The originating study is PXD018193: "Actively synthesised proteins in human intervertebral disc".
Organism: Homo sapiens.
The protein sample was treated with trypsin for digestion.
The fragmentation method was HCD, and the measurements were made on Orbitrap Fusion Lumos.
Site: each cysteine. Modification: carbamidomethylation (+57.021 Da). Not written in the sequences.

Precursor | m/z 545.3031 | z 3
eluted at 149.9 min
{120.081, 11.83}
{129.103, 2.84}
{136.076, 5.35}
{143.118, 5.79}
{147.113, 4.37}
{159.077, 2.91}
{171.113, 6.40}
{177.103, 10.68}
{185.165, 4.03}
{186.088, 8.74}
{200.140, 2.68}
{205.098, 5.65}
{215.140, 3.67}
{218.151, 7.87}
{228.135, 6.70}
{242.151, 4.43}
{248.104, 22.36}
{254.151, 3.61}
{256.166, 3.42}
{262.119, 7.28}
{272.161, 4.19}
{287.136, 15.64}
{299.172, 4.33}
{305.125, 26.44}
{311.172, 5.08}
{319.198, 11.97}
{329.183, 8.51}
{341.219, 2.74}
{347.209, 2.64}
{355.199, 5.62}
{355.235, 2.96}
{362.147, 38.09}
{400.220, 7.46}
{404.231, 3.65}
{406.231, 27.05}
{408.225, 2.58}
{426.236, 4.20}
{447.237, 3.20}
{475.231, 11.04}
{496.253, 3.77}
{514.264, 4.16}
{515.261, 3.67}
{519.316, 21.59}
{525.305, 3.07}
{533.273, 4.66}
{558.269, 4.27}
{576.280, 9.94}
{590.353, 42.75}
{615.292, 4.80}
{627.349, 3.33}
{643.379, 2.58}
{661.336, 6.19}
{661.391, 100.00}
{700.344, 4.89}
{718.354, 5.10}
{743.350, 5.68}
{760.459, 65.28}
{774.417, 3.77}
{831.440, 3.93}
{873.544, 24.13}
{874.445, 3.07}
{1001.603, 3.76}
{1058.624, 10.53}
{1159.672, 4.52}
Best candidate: [Carbamyl]-GFGGLTGQIVAALSTAK
Confidence: highly likely
Molecular formula: C72H120N20O23 | Calculated monoisotopic mass: 1632.8835 Da | Error: +2.4 ppm | Share of listed intensity explained: 88% | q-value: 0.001 | Taxon: Homo sapiens | Neutral mass: 1632.887 Da | Stretches of unproven order: G1-F2
Peaks accounted for:
y1: 147.113
y2: 218.151
y3: 319.198
y4: 406.231
y5: 519.316
y6: 590.353
y7: 661.391
y8: 760.459
y9: 873.544
y10: 1001.603
y11: 1058.624
y12: 1159.672
b2: 248.104
b3: 305.125
b4: 362.147
b5: 475.231
b6: 576.280
b9: 874.445
y1-H2O: 129.103
y2-H2O: 200.140
y7-H2O: 643.379
b6-H2O: 558.269
b7-H2O: 615.292
b8-H2O: 743.350
a5: 447.237
internal GL-CO: 143.118
internal TG: 159.077
internal GL: 171.113
internal FG-CO: 177.103
internal GQ: 186.088
internal FG: 205.098
internal LT: 215.140
internal GGL: 228.135
internal QI: 242.151
internal GLT-H2O: 254.151
internal AAL: 256.166
internal FGG: 262.119
internal GLT: 272.161
internal TGQ: 287.136
internal GQI: 299.172
internal GGLT: 329.183
internal QIV: 341.219
internal IVAA: 355.235
internal LTGQ: 400.220
immonium F: 120.081